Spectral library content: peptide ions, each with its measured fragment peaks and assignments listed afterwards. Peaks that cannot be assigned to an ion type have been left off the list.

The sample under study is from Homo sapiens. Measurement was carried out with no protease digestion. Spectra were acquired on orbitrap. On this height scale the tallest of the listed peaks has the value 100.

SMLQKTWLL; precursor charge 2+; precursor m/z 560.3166
{84.081, 7} imm(K-NH3)
{86.097, 100} imm(L/I)
{104.053, 6} imm(M)
{132.102, 35} y1
{159.092, 8} imm(W)
{191.085, 31} a2
{219.080, 27} b2
{242.150, 6} int. LQ
{245.186, 9} y2
{529.313, 5} int. KTWL
{660.408, 11} y5
{689.365, 6} b6
{770.455, 14} y6-H2O
{788.465, 9} y6
{857.433, 5} b7-H2O
{875.444, 10} b7
{901.549, 15} y7
Confidence: very strong, 99%

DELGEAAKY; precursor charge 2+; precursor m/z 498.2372
{136.076, 62} imm(Y)
{182.082, 28} y1
{217.083, 100} a2
{245.078, 31} b2
{258.110, 13} int. GEA
{293.151, 8} y2-NH3
{310.177, 44} y2
{638.315, 9} y6
Confidence: very strong, 99%

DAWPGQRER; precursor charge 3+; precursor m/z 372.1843
{159.077, 15} a2
{159.092, 50} imm(W)
{175.119, 9} y1
{628.318, 22} y5-NH3
{645.342, 11} y5
{725.371, 25} y6-NH3
{742.395, 100} y6
{911.450, 6} y7-NH3
{928.477, 12} y7
Confidence: very strong, 99%

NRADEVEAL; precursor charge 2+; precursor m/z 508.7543
{72.081, 41} imm(V)
{84.045, 9} imm(E-H2O)
{86.097, 63} imm(L/I)
{102.055, 27} imm(E)
{132.102, 58} y1
{173.092, 7} int. EA-CO
{201.087, 6} int. EA
{201.124, 4} int. EV-CO
{203.139, 37} y2
{229.118, 5} int. EV
{457.215, 11} b4
{586.258, 47} b5
{657.334, 5} a6
{685.326, 46} b6
{786.375, 14} a7
{814.368, 100} b7
{857.410, 8} a8
{885.403, 25} b8
Confidence: very strong, 99%

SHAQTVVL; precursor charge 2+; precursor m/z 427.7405
{72.081, 100} imm(V)
{86.097, 28} imm(L/I)
{132.102, 42} y1
{225.098, 9} b2
{231.171, 27} y2
{254.119, 5} b5-H2O^2
{263.124, 2} b5^2
{296.136, 7} b3
{303.653, 6} b6-H2O^2
{424.194, 8} b4
{507.231, 27} b5-H2O
{525.242, 25} b5
{606.300, 24} b6-H2O
{624.311, 12} b6
Confidence: very strong, 99%